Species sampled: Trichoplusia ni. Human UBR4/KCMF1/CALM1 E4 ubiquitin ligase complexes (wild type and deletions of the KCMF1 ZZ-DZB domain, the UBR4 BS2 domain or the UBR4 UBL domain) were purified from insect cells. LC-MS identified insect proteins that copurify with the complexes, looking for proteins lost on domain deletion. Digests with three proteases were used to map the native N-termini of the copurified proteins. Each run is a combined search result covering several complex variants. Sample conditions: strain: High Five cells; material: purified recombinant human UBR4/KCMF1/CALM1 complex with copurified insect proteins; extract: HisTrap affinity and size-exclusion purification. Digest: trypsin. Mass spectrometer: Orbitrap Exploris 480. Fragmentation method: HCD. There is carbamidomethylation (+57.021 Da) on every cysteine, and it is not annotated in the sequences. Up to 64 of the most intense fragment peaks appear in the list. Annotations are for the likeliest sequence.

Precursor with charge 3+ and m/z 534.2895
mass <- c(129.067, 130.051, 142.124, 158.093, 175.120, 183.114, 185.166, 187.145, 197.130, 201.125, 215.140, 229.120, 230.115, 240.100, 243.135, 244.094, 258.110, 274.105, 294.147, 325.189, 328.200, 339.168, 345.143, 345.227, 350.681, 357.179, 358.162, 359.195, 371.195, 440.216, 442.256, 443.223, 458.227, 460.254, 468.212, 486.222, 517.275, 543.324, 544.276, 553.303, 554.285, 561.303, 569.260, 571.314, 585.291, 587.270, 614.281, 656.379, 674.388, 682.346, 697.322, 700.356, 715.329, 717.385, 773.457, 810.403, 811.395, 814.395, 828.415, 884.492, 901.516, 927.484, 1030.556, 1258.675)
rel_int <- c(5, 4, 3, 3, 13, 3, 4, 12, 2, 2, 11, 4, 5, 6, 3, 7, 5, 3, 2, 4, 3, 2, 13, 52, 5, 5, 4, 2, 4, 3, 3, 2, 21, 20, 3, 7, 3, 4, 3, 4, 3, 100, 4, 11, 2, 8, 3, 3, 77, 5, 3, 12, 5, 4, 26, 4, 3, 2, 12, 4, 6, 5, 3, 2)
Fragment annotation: 561.303: y5; 674.388: y6; 345.227: y3; 773.457: y7; 458.227: b4; 460.254: y4; 345.143: internal TQD; 175.120: y1; 828.415: b7; 187.145: a2; 700.356: b6; 215.140: b2; 571.314: b5; 244.094: internal QD; 486.222: internal QDLE; 901.516: y8; 240.100: internal EQ-H2O; 230.115: internal TQ; 682.346: b6-H2O; 357.179: internal QDL; 927.484: b8; 258.110: internal EQ; 884.492: y8-NH3; 358.162: internal DLE; 229.120: internal DL; 553.303: b5-H2O; 810.403: b7-H2O; 371.195: internal LEQ; 325.189: b3-H2O; 656.379: y6-H2O; 440.216: b4-H2O; 274.105: internal TDG; 442.256: y8-H2O 2+; 158.093: y1-NH3; 328.200: y3-NH3; 554.285: b5-NH3; 243.135: internal LE; 811.395: b7-NH3; 1030.556: y9; 544.276: y5-NH3; 197.130: b2-H2O; 1258.675: y11; 443.223: y4-NH3; 201.125: internal DL-CO
Proposed peptide: ITQDLEQVITDGLR
Chance of being right: 99%
Other possibilities: nothing close
Formula: C68H117N19O25
Calculated monoisotopic mass: 1599.8468 Da
Mass error: -0.1 ppm
Intensity explained: 87%
Bonds covered: 11 of 13
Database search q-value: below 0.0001
Source protein: La-related protein 1-like (LOC113508673, A0A7E5X2W4)
Residues: 867-880
Protein's organism: Trichoplusia ni
Neutral mass: 1599.847 Da
Residues whose order the peaks leave open: I1-T2, G12-L13